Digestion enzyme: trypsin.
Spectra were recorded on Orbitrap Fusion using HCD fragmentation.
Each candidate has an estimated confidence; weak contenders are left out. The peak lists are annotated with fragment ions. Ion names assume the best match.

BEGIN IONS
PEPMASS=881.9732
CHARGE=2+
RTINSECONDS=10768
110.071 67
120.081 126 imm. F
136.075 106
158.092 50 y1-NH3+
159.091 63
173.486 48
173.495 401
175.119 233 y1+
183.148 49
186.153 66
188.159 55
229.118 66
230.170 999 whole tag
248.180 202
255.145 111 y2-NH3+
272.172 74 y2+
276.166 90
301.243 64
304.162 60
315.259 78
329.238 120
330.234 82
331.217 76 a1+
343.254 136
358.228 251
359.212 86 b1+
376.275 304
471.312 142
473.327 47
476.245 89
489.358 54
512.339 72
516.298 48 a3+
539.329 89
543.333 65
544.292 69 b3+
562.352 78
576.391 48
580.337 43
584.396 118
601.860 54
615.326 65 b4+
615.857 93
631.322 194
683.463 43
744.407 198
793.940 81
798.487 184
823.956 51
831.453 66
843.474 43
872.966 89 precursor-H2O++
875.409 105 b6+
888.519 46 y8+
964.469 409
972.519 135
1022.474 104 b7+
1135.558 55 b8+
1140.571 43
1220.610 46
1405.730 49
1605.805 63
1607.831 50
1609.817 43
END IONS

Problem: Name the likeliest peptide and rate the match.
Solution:
1. [TMT6plex]-EGQAMEFLVASVPR - very high, 99%